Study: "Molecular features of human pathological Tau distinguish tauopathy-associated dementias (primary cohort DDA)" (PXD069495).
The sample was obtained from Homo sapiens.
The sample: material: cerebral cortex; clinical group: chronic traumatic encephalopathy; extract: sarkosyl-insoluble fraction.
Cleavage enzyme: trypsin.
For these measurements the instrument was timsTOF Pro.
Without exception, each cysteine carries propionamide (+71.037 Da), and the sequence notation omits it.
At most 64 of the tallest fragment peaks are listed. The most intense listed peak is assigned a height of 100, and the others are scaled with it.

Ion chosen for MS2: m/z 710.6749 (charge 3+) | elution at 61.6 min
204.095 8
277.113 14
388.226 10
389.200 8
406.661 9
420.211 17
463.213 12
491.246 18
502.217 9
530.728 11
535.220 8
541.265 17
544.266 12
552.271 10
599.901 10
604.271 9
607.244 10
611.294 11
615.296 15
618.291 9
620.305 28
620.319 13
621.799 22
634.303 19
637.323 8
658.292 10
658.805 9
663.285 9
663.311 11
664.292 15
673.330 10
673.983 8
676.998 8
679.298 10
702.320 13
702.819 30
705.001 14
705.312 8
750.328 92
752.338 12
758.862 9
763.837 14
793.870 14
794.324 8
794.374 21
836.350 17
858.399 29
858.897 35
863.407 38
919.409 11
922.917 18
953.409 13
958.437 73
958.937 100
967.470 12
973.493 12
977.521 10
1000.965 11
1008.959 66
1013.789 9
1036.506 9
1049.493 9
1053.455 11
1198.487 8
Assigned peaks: y4 420.211, y5 491.246, b10^2 541.265, b5 544.266, b6 615.296, b11^2 634.303, y12^2 658.292, y7 663.285, precursor-NH3^3 705.001, y8 750.328, y15^2 793.870, y15^2 M+1 794.374, y16^2 858.399, y16^2 M+1 858.897, y9 863.407, y17^2 922.917, y18^2 958.437, y18^2 M+1 958.937, y19^2 1008.959, y10 1049.493
Candidate peptides: {"ITAEEAISHEWISGN[+0.9840]AASDK": "highly likely, 95%"}
Chemical formula: C91H140N24O35; Precursor mass error: +5.4 ppm; Intensity explained: 55%; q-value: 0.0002; From protein: CaM kinase-like vesicle-associated protein (CAMKV, Q8NCB2); Position in protein: 275-294